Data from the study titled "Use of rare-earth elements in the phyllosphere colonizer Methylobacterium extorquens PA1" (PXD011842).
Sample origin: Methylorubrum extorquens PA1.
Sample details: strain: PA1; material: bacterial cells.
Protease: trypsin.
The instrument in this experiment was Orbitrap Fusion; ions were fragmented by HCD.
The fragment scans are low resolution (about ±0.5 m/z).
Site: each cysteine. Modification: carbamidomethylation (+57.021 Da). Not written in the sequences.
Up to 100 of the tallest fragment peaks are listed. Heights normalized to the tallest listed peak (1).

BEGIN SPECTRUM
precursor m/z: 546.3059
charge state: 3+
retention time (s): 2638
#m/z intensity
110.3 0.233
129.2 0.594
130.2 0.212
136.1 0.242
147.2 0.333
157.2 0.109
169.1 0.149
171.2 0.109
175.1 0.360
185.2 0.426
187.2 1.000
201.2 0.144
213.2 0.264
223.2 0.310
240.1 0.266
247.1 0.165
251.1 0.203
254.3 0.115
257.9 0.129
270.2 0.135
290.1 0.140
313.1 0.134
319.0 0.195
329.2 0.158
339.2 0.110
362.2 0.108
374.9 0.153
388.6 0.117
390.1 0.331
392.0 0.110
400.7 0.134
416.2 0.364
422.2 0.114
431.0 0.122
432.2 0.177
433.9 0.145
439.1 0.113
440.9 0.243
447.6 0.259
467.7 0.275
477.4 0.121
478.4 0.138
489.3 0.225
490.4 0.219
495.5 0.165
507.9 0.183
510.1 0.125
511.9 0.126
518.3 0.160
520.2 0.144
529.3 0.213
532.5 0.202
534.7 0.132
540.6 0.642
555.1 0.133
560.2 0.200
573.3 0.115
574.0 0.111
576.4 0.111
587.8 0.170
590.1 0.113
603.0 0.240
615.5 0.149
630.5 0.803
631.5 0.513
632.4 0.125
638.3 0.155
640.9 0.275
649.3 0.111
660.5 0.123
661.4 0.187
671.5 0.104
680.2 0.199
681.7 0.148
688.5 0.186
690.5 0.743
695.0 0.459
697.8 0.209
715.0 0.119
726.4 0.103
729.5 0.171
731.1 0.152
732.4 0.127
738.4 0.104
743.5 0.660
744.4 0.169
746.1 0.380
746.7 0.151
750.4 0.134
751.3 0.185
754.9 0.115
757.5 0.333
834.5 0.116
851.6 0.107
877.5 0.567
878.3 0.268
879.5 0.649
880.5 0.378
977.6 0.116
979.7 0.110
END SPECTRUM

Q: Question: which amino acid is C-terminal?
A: Arginine, written R.

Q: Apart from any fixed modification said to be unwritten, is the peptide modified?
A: The answer is no.

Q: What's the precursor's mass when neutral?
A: It is 1635.896 Da, since (m/z − 1.00728) × 3 gives that value.

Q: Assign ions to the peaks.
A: 157.2 -> y1-H2O | 175.1 -> y1 | 339.2 -> b3-H2O | 416.2 -> y4 | 440.9 -> y8²⁺ | 529.3 -> y5 or b5 | 540.6 -> p-H2O³⁺ | 555.1 -> y10²⁺ or b10²⁺ | 630.5 -> y6 | 640.9 -> y12²⁺ | 690.5 -> y13²⁺ | 743.5 -> y7 | 744.4 -> y7 iso1 | 754.9 -> y14²⁺ | 757.5 -> b7 | 979.7 -> y9

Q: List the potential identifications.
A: KEVGDEVHLTIAAVR, probability 99%

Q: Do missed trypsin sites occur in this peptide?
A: Number missed: 1, directly after K1.

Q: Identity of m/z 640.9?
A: The m/z 640.9 peak is y12²⁺, meaning the last 12 residues (GDEVHLTIAAVR), charge 2+.

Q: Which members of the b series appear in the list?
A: b7.